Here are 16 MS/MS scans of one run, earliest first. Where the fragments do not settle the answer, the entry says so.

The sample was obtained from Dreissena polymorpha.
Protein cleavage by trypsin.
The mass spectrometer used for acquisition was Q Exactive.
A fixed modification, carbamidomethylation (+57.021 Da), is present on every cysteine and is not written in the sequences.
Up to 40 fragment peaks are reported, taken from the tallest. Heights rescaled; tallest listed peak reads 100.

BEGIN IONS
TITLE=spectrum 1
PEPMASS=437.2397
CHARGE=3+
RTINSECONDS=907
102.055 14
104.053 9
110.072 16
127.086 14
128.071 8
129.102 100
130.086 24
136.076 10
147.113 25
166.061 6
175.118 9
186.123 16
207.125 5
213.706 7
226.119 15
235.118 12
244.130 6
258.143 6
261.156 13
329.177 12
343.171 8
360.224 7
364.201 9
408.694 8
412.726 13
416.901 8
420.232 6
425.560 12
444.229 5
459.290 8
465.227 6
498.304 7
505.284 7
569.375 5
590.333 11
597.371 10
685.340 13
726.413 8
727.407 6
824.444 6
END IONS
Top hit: no peptide assigned

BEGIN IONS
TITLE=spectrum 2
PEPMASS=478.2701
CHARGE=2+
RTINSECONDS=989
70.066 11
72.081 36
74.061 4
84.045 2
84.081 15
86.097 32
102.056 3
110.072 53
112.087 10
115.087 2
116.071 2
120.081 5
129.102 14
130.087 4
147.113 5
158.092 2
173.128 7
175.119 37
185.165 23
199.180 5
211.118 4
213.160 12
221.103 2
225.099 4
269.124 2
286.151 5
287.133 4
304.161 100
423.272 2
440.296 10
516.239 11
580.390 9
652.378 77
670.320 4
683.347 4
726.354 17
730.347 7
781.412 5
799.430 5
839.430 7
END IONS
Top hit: RTSPPLER, toss-up
Ions assigned: 70.066: imm. P; 74.061: imm. T; 84.045: imm. E-H2O; 86.097: imm. L/I; 102.056: imm. E; 112.087: imm. R-NH3; 158.092: y1-NH3; 175.119: y1; 286.151: y2-H2O; 287.133: y2-NH3; 304.161: y2; 652.378: b6; 799.430: y7

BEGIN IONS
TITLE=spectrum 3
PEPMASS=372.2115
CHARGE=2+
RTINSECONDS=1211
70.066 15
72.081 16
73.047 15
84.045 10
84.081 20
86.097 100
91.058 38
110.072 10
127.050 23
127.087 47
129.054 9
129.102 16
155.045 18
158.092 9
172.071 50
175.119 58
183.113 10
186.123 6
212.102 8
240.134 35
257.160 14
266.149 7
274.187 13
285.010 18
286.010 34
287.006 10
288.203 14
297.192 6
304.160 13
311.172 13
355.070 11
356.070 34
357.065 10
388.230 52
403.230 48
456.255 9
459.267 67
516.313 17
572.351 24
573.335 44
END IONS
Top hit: GNLANVR, very likely
Ions assigned: 72.081: imm. V; 86.097: imm. L/I; 155.045: b2-NH3; 158.092: y1-NH3; 172.071: b2; 175.119: y1; 257.160: a3; 274.187: y2; 388.230: y3; 459.267: y4; 572.351: y5

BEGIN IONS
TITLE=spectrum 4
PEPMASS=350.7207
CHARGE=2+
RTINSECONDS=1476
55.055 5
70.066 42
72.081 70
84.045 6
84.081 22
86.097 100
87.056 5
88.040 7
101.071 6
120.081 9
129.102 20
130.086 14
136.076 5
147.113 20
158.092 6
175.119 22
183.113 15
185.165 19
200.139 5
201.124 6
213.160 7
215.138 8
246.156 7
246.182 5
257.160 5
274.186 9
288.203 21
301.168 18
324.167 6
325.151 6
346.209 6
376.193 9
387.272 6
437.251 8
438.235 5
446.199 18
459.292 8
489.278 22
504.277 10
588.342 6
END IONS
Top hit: not identified

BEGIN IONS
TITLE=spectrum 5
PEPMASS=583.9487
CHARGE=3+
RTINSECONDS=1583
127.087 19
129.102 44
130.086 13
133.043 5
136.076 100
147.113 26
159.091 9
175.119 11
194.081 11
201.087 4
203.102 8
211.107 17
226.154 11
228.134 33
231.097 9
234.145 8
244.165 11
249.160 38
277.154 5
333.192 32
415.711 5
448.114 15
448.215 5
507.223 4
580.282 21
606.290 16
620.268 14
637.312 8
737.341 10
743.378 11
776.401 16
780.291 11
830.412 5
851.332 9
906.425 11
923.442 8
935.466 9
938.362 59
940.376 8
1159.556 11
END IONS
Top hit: YLAENPGVKDDENASK, very likely
Ions assigned: 129.102: y1-H2O; 130.086: y1-NH3; 136.076: imm. Y; 147.113: y1; 234.145: y2; 249.160: a2; 277.154: b2; 580.282: y11²⁺; 737.341: y14²⁺; 1159.556: y11

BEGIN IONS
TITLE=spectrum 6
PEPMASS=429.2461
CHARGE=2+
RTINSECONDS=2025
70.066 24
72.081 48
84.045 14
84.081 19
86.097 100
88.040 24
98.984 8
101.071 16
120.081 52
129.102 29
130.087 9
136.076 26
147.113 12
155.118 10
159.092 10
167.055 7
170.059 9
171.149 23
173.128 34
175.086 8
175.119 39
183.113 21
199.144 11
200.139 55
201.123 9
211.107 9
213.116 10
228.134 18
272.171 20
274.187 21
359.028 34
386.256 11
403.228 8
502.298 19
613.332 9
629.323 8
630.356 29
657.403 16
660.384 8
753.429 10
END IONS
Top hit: NLQVEVR, very likely; NLQDLVR, long shot
Ions assigned for the first candidate: 72.081: imm. V; 84.045: imm. E-H2O; 86.097: imm. L/I; 101.071: imm. Q; 175.119: y1; 200.139: a2; 211.107: b2-NH3; 228.134: b2; 274.187: y2; 403.228: y3; 502.298: y4; 613.332: y5-NH3; 630.356: y5

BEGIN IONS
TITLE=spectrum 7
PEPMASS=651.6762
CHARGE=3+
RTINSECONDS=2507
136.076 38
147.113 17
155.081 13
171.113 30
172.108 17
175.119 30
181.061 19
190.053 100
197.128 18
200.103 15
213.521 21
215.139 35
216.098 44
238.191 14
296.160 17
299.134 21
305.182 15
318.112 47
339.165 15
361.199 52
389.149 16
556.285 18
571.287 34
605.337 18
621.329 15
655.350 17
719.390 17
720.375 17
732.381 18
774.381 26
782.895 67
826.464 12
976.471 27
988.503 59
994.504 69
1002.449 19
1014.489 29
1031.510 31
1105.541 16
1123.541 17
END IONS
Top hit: unknown

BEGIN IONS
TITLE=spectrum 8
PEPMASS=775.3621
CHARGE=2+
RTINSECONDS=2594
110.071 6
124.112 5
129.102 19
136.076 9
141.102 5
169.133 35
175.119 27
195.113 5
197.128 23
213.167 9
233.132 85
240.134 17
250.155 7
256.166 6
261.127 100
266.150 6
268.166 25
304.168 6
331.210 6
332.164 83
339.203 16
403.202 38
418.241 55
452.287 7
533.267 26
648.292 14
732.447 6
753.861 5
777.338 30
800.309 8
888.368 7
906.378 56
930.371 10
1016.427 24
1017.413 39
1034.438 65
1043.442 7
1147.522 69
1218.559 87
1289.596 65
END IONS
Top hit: no peptide assigned

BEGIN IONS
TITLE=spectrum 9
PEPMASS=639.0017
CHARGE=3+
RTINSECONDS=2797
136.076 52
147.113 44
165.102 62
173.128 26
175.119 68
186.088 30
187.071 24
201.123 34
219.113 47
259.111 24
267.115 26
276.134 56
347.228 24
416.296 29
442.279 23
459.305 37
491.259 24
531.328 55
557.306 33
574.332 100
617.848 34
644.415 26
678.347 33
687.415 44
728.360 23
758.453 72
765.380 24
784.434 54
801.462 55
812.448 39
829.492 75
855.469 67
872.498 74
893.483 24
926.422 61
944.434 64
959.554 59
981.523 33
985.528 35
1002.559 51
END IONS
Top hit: none found

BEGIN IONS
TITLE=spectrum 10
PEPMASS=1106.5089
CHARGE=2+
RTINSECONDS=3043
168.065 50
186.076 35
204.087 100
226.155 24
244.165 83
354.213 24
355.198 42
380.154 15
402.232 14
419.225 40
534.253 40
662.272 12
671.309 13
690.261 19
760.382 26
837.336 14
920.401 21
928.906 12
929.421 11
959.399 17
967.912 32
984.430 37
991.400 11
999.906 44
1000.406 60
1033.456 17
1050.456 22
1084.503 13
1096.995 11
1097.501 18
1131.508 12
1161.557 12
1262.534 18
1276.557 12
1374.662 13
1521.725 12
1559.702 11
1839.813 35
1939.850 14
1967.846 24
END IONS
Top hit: unknown

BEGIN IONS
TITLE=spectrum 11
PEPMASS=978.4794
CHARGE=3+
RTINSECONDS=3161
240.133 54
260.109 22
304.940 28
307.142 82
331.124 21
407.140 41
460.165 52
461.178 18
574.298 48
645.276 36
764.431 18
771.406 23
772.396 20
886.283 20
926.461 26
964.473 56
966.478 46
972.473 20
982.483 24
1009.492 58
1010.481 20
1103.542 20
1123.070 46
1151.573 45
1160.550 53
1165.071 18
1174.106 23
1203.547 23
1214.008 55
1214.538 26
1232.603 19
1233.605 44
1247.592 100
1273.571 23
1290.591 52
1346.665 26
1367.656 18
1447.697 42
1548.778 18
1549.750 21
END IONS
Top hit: not identified

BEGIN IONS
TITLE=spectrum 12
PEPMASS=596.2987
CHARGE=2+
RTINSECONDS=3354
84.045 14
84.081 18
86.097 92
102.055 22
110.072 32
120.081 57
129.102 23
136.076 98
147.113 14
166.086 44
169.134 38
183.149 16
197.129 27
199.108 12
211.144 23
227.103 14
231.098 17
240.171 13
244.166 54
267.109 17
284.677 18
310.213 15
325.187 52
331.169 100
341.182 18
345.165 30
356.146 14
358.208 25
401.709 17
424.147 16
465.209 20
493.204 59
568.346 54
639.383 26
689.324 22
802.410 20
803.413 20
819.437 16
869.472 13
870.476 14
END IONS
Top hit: unknown

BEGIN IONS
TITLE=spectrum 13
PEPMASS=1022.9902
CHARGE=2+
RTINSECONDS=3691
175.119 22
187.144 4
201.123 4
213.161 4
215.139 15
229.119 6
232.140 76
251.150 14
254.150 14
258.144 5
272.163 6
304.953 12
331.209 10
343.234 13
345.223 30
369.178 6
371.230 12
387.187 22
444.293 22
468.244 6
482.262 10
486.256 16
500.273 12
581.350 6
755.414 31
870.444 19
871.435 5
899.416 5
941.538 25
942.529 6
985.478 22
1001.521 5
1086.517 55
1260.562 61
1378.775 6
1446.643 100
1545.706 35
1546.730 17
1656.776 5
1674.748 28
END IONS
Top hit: no reliable match

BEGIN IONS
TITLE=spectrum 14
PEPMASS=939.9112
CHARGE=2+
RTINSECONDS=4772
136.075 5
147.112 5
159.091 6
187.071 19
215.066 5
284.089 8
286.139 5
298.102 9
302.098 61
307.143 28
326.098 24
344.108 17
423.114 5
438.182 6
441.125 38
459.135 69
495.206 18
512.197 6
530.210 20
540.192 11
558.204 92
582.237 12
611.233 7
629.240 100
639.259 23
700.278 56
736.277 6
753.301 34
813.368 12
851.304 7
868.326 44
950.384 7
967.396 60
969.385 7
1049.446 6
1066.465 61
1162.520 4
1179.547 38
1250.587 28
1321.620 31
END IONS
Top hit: no reliable match

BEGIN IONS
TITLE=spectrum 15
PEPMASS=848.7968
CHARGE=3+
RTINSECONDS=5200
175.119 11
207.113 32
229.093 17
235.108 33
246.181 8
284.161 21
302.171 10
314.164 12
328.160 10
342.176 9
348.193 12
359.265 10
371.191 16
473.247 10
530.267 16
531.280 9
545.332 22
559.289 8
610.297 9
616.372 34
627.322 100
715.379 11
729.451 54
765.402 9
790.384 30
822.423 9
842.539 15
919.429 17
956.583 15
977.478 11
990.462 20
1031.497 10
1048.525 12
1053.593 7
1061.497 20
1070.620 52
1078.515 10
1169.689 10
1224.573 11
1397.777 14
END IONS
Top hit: no peptide assigned
Part of the spectrum fits: STLINSLFLTDLYAAEYPGPSNR, 3+, precursor 848.10. Ions: 175.119: y1; 302.171: b3; 473.247: y4; 530.267: y5; 627.322: y6; 790.384: y7; 919.429: y8; 990.462: y9; 1061.497: y10

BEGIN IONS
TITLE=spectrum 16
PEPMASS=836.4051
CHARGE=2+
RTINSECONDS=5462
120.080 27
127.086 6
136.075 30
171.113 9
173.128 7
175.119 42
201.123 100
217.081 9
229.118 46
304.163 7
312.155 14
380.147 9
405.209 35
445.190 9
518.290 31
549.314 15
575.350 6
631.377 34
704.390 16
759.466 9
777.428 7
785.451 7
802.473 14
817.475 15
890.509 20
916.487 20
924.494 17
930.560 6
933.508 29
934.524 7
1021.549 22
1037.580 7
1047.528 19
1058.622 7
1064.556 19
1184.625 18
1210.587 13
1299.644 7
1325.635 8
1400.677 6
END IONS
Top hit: no peptide assigned